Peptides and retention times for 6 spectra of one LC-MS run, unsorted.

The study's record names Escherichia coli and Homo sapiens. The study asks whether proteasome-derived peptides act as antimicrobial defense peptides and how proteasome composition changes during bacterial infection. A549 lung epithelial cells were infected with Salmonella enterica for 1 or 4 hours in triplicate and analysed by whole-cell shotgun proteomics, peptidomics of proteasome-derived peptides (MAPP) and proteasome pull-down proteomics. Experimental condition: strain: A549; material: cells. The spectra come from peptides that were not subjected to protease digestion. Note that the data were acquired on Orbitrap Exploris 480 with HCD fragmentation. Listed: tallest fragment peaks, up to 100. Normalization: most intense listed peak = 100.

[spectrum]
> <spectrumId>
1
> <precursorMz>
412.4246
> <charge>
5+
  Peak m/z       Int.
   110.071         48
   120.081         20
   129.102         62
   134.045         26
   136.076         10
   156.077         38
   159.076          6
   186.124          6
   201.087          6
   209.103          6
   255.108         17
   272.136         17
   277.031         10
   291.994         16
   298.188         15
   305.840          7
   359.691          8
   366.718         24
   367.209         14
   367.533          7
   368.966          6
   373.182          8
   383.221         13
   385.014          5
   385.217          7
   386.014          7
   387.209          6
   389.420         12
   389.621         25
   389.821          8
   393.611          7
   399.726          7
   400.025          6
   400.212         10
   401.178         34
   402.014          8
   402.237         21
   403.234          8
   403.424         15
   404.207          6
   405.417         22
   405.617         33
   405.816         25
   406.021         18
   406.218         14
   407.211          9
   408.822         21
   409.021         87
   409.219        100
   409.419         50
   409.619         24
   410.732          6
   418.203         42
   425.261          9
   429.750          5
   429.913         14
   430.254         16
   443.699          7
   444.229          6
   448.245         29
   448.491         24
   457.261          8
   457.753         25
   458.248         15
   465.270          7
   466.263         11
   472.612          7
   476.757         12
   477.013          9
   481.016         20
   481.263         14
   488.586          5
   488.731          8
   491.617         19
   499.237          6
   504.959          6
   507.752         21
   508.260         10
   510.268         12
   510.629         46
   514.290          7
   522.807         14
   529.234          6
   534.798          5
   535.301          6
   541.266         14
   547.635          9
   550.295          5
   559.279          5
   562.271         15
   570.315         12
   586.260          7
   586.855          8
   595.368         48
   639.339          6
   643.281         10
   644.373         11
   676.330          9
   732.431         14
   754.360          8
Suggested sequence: DREQGGKDKLQAHGIRLH (confidence 0.99)
Fragment assignments:
- imm(H), 110.07
- y1, 156.08
- b2-NH3, 255.11
- b2, 272.14
- y5^2, 298.19
- y6^2, 366.72
- a3, 373.18
- y17^5, 389.42
- y17^5 isotope, 389.62
- y17^5 2nd isotope, 389.82
- b3, 401.18
- y7^2, 402.24
- p-H2O^5, 408.82
- p-NH3^5, 409.02
- p-NH3^5 isotope, 409.22
- p-NH3^5 2nd isotope, 409.42
- p-NH3^5 3rd isotope, 409.62
- y3, 425.26
- y11^3, 429.91
- b8^2, 443.70
- y8-NH3^2, 457.75
- y8^2, 466.26
- y12^3, 472.61
- b13^3, 488.59
- y13^3, 491.62
- b9-NH3^2, 499.24
- b9^2, 507.75
- y14^3, 510.63
- y9-NH3^2, 514.29
- y9^2, 522.81
- b4, 529.23
- b5, 586.26
- y10^2, 586.86
- y5, 595.37
- b6, 643.28
- y11^2, 644.37
- y6, 732.43
- b7-NH3, 754.36
Eluted at 22.6 min

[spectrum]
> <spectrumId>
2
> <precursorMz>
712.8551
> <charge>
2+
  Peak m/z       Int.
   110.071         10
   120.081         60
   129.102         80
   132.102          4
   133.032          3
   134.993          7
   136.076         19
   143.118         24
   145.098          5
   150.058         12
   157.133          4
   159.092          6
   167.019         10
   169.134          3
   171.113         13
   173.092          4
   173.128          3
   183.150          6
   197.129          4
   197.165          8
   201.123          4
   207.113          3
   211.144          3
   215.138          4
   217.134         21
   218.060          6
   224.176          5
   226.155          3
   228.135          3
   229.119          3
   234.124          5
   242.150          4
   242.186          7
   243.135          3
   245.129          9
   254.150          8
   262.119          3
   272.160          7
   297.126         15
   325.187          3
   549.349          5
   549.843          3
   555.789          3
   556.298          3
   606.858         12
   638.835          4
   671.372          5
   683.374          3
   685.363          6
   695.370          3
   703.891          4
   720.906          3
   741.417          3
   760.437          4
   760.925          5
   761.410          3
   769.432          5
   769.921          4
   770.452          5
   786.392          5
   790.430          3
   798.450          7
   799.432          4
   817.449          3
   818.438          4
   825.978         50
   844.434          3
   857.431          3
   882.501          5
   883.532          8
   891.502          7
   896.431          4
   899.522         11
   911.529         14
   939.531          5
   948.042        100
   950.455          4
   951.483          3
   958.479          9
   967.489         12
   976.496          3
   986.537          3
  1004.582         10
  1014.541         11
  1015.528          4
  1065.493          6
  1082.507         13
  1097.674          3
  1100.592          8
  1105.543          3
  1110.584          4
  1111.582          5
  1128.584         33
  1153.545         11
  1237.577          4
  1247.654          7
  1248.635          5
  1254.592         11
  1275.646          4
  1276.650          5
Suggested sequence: GLTADARLLCNFM (confidence 0.99)
Fragment assignments:
- imm(F), 120.08
- a2, 143.12
- y1, 150.06
- b2, 171.11
- b3-H2O, 254.15
- b3, 272.16
- y2, 297.13
- b4-H2O, 325.19
- b11-H2O^2, 555.79
- b7, 685.36
- a8, 770.45
- b8, 798.45
- a9, 883.53
- b9, 911.53
- y8-NH3, 950.46
- y8, 967.49
- b10, 1014.54
- y9-NH3, 1065.49
- y9, 1082.51
- a11, 1100.59
- b11-H2O, 1110.58
- b11-H2O isotope, 1111.58
- b11, 1128.58
- y10, 1153.55
- y11-NH3, 1237.58
- a12, 1247.65
- y11, 1254.59
- b12, 1275.65
- b12 isotope, 1276.65
Eluted at 86.4 min

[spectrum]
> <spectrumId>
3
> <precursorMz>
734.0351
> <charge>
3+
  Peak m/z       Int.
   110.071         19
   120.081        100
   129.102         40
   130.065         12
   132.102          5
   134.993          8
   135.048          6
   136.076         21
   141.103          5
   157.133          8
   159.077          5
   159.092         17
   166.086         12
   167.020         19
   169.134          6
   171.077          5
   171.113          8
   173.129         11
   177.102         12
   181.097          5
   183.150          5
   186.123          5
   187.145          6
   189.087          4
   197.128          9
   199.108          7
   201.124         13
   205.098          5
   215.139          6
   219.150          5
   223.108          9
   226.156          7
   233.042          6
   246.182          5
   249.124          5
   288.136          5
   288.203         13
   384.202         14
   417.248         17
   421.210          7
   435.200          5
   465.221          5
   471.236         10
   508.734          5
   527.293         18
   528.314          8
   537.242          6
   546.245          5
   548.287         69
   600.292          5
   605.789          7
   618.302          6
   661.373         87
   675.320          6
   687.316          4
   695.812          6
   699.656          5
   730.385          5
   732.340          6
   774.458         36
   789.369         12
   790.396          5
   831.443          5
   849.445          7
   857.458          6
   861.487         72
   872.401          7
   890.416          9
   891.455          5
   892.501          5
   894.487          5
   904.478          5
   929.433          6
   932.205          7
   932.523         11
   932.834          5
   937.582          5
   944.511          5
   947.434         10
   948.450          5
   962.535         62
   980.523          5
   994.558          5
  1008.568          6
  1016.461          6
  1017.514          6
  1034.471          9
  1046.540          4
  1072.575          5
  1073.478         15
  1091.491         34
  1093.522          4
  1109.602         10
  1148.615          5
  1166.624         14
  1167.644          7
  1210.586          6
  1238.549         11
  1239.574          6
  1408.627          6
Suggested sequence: VFHSFGGGTGSGFTSLLMERL (confidence 0.99)
Fragment assignments:
- imm(H), 110.07
- imm(F), 120.08
- y1, 132.10
- int. GT, 159.08
- int. TS-H2O, 171.08
- int. SL-CO, 173.13
- int. FG-CO, 177.10
- int. TS, 189.09
- int. SL, 201.12
- int. FG, 205.10
- a2, 219.15
- int. FT, 249.12
- y2, 288.20
- b3, 384.20
- y3, 417.25
- b10-H2O^2, 465.22
- b4, 471.24
- b11-H2O^2, 508.73
- b12-H2O^2, 537.24
- b12^2, 546.25
- y4, 548.29
- b5-H2O, 600.29
- b5, 618.30
- y5, 661.37
- b6, 675.32
- b7, 732.34
- y6, 774.46
- b8, 789.37
- y7, 861.49
- b9-H2O, 872.40
- b9, 890.42
- b10-H2O, 929.43
- y8-H2O, 944.51
- b10, 947.43
- y8, 962.54
- b11-H2O, 1016.46
- b11, 1034.47
- b12-H2O, 1073.48
- b12, 1091.49
- y9, 1109.60
- y10-H2O, 1148.62
- y10, 1166.62
- b13, 1238.55
- b15-H2O, 1408.63
Eluted at 84.1 min

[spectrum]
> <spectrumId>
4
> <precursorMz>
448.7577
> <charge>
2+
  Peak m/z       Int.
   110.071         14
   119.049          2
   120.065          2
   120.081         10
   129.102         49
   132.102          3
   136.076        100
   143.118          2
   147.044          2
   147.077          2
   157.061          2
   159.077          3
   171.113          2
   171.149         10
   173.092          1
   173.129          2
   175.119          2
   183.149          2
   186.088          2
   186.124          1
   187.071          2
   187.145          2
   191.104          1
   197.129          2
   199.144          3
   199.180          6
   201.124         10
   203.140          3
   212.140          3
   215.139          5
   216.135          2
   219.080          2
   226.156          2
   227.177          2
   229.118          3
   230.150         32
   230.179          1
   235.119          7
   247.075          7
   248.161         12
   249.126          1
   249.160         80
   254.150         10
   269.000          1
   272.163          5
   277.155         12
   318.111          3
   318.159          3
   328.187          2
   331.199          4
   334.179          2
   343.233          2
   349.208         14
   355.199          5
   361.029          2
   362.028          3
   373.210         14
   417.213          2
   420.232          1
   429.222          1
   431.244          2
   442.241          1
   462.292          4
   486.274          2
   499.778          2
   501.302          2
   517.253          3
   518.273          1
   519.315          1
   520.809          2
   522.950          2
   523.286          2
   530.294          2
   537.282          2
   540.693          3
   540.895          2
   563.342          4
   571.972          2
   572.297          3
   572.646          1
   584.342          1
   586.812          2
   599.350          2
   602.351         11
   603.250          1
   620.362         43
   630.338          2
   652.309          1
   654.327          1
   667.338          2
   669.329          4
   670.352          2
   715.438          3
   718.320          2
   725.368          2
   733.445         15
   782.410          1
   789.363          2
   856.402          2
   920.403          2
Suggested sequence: YLGTITKT (confidence 0.99)
Fragment assignments:
- y1, 120.07
- imm(Y), 136.08
- int. LG-CO, 143.12
- int. GT, 159.08
- int. LG, 171.11
- int. TI-CO, 187.15
- int. TI-H2O, 197.13
- int. TI, 215.14
- y2-H2O, 230.15
- y2, 248.16
- a2, 249.16
- b2, 277.16
- y3-H2O, 331.20
- b3, 334.18
- int. ITK, 343.23
- y3, 349.21
- int. GTIT, 373.21
- b4-H2O, 417.21
- y4, 462.29
- b5-H2O, 530.29
- y5, 563.34
- y6-H2O, 602.35
- y6, 620.36
- y7-H2O, 715.44
- y7, 733.45
Eluted at 31.8 min

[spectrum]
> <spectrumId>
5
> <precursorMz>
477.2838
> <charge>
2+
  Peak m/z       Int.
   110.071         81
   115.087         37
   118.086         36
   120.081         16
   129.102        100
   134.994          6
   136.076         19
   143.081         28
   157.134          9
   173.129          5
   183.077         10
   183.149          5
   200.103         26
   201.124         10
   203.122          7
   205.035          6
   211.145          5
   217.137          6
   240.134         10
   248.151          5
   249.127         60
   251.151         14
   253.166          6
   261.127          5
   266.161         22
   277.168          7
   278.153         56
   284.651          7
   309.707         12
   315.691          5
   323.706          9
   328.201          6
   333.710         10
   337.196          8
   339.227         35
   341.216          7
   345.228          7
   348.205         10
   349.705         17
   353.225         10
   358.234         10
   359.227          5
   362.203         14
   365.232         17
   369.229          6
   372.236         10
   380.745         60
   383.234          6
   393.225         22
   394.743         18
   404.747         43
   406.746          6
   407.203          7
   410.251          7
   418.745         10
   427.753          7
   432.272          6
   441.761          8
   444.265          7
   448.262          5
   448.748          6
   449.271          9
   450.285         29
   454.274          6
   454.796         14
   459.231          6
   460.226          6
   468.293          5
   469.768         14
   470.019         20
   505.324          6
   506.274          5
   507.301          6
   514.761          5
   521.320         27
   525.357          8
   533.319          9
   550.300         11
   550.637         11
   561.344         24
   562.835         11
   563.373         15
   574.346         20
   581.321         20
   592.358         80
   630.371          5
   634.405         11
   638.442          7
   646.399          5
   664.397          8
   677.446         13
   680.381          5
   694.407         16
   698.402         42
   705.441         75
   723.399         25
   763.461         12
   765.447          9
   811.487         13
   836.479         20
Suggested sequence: AALHKAIMV (confidence 0.99)
Fragment assignments:
- imm(H), 110.07
- a2, 115.09
- y1, 118.09
- b2, 143.08
- y2, 249.13
- int. HKA, 337.20
- y6^2, 349.71
- b7^2, 353.23
- a4, 365.23
- b4, 393.23
- b8^2, 418.75
- y8^2, 441.76
- int. KAIM, 444.27
- int. ALHK, 450.29
- b5, 521.32
- y5, 561.34
- b6-H2O, 574.35
- b6, 592.36
- a7, 677.45
- y6, 698.40
- b7, 705.44
- y7, 811.49
- b8, 836.48
Eluted at 32.7 min

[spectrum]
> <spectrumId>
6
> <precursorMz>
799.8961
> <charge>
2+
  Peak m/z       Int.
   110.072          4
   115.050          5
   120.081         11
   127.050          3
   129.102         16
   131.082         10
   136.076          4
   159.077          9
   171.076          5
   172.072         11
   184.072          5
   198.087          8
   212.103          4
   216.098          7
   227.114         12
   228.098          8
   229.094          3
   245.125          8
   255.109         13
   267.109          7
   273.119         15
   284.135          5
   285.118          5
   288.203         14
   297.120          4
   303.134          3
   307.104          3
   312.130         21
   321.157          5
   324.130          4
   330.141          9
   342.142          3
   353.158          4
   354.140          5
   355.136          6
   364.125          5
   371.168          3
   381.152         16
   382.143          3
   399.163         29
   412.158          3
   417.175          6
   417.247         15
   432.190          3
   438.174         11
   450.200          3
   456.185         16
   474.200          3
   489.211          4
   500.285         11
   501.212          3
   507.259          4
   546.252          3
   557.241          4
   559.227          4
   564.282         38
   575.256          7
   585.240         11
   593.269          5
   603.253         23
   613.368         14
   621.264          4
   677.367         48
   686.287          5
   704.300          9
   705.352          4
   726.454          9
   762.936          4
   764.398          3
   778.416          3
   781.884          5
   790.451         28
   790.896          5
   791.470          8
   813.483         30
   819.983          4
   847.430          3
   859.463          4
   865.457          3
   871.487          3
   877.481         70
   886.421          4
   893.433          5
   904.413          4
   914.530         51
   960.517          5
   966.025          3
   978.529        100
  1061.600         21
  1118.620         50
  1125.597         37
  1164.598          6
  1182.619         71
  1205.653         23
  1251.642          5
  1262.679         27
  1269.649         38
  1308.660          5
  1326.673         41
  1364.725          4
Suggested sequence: GGGTGSGFTSLLM[+15.9949]ERL (confidence 0.99)
Fragment assignments:
- b2, 115.05
- imm(F), 120.08
- int. GT-CO, 131.08
- int. GT, 159.08
- b3, 172.07
- int. GGT-H2O, 198.09
- int. GGT, 216.10
- a4, 245.13
- b4-H2O, 255.11
- b4, 273.12
- y2, 288.20
- b5-H2O, 312.13
- b5, 330.14
- b6-H2O, 399.16
- b6, 417.18
- y3, 417.25
- b7-H2O, 456.19
- b7, 474.20
- y4-CH4SO, 500.29
- y4, 564.28
- a8, 593.27
- b8-H2O, 603.25
- y5-CH4SO, 613.37
- b8, 621.26
- y5, 677.37
- b9-H2O, 704.30
- y13-H2O^2, 705.35
- y6-CH4SO, 726.45
- y6, 790.45
- p-H2O^2, 790.90
- y7-CH4SO, 813.48
- y7-H2O, 859.46
- y7, 877.48
- b11-H2O, 904.41
- y8-CH4SO, 914.53
- y8-H2O, 960.52
- y8, 978.53
- y9-CH4SO, 1061.60
- y10-CH4SO, 1118.62
- y9, 1125.60
- y10-H2O, 1164.60
- y10, 1182.62
- y11-CH4SO, 1205.65
- y11-H2O, 1251.64
- y12-CH4SO, 1262.68
- y11, 1269.65
- y12-H2O, 1308.66
- y12, 1326.67
Eluted at 73.4 min